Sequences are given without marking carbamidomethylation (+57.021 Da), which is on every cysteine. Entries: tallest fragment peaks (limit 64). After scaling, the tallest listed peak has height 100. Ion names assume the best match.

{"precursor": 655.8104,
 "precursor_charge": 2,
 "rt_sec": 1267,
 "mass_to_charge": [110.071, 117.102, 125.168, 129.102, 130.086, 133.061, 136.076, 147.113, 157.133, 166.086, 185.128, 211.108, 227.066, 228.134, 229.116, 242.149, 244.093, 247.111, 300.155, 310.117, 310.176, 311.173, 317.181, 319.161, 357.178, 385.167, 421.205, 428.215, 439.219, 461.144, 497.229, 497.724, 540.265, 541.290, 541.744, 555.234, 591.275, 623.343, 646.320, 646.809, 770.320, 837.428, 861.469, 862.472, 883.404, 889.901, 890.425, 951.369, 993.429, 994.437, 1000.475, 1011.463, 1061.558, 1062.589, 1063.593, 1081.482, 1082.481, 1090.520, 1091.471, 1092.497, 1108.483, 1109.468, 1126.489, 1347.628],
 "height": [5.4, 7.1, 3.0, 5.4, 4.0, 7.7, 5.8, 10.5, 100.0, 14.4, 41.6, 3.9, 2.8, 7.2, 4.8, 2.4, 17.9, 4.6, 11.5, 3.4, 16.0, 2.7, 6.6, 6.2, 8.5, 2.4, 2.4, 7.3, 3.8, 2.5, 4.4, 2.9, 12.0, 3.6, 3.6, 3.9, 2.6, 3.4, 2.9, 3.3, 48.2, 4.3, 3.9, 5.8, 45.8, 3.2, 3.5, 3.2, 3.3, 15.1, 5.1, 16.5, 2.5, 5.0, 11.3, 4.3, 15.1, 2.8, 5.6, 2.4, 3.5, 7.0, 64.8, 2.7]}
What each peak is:
  147.113 y1 +K
  310.176 y2 +Y
  439.219 y3 +E
  540.265 y4 +T
  770.320 y6 +DD
  883.404 y7 +L
  1011.463 y8 +Q
  1126.489 y9 +D
  185.128 b2 +AL
  300.155 b3 +D
  428.215 b4 +Q
  129.102 y1-18
  130.086 y1-17
  421.205 y3-18
  994.437 y8-17
  497.229 y8-18(2+)
  497.724 y8-17(2+)
  1108.483 y9-18
  1109.468 y9-17
  555.234 y9-17(2+)
  157.133 a2
  646.809 parent-18(2+)
  242.149 QL internal
  244.093 DQ internal
  357.178 LDQ internal
  136.076 immonium Y
Top hit: ALDQLDDTEYK, high
Modifications: none | Formula: C56H87N13O23 | Precursor error: +1.9 ppm | Bond coverage: 8 of 10 | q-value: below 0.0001 | Order not shown by the fragments: A1-L2

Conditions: This sample is of Scophthalmus maximus origin. Proteins were digested with trypsin. Recorded with HCD fragmentation (instrument: Q Exactive HF).